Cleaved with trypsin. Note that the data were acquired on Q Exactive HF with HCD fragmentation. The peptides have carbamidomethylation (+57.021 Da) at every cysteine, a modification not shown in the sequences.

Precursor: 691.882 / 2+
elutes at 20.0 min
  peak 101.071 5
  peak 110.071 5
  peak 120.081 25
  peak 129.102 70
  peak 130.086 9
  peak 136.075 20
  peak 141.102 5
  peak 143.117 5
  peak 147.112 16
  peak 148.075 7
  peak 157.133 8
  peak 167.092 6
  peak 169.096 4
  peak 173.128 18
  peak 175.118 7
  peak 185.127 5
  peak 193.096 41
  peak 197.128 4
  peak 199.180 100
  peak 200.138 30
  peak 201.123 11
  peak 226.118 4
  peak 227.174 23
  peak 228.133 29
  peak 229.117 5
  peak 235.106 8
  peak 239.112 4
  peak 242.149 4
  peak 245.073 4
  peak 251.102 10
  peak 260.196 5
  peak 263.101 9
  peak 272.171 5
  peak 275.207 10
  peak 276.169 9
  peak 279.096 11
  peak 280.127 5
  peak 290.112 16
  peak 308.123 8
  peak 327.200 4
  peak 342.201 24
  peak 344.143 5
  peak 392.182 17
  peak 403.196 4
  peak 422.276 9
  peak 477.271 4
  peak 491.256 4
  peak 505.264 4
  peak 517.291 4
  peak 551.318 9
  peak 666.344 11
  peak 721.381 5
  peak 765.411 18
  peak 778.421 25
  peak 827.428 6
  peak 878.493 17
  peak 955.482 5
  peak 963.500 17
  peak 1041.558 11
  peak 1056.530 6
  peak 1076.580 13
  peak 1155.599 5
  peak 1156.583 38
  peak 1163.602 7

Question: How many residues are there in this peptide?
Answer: A total of 11 residues.

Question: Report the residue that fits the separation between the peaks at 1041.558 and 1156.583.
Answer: Taking the difference yields 115.025, in agreement with aspartate (D), residue mass 115.027.

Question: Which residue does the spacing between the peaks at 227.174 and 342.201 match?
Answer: With a residue mass of 115.027, aspartate (D) matches the gap of 115.027.

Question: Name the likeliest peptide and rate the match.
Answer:
#1 LIDYLVDEFKK [very high]

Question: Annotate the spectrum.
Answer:
  147.112 y1
  275.207 y2
  422.276 y3
  551.318 y4
  666.344 y5
  765.411 y6
  878.493 y7
  1041.558 y8
  1156.583 y9
  227.174 b2
  342.201 b3
  505.264 b4
  129.102 y1-H2O
  130.086 y1-NH3
  199.180 a2
  477.271 a4
  201.123 internal-ID-CO
  229.117 internal-ID
  251.102 internal-DY-CO
  276.169 internal-FK
  279.096 internal-DY
  344.143 internal-VDE
  392.182 internal-IDY
  120.081 imm. F
  136.075 imm. Y

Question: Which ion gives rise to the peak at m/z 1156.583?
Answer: That's y9 at m/z 1156.583, in other words the last 9 residues (DYLVDEFKK), charge 1+.

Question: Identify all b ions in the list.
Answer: b2, b3 and b4.

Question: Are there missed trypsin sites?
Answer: Uncut after K10; total 1.

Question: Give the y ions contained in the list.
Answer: y1, y2, y3, y4, y5, y6, y7, y8 and y9.